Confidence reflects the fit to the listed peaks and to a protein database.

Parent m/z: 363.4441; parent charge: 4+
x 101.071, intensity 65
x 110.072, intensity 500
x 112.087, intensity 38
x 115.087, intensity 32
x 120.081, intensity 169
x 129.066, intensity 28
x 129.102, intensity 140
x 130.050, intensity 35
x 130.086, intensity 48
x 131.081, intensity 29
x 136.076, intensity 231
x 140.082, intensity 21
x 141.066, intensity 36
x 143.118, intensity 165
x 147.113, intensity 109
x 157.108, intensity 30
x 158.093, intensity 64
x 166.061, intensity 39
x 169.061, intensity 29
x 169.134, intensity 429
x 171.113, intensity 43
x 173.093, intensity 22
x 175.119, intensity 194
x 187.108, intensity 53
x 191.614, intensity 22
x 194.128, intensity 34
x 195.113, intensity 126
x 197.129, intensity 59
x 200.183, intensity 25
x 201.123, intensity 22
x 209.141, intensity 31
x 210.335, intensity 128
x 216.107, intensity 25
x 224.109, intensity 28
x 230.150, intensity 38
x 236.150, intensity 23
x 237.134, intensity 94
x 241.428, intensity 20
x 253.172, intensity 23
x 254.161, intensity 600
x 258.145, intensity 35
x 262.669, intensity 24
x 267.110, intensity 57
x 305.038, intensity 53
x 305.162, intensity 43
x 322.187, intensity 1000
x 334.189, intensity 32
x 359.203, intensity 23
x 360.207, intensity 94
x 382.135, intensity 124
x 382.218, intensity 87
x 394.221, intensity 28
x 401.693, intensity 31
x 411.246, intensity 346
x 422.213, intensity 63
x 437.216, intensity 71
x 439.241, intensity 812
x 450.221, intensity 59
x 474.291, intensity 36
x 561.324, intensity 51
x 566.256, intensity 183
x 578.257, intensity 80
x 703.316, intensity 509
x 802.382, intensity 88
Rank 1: RPQGIPVHEDFR (confident)
Modifications: none; Molecular formula: C64H99N21O18; Share of listed intensity explained: 78%; Bonds covered: 10 of 11; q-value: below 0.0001; Species: Bacillus subtilis
Fragment annotation:
mz,ion
101.071,immonium Q
110.072,immonium H
112.087,immonium R-NH3
120.081,immonium F
143.118,int GI-CO
157.108,y1-H2O
158.093,y1-NH3
169.134,int PV-CO
171.113,int GI
175.119,y1
191.614,b3++
197.129,int PV
236.150,b2-H2O
237.134,b2-NH3
254.161,b2
267.110,int HE
305.162,y2-NH3
322.187,y2
334.189,int PVH
382.135,int HED
382.218,b3
401.693,y6++
411.246,a4
422.213,b4-NH3
437.216,y3
439.241,b4
450.221,y7++
566.256,y4
578.257,int PVHED
703.316,y5
802.382,y6

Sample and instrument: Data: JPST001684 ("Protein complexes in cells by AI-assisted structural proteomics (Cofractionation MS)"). Origin (species): Bacillus subtilis subsp. subtilis str. 168. Sample conditions: strain: 168. The sample was digested using trypsin. Measurements were performed with Q Exactive as the instrument.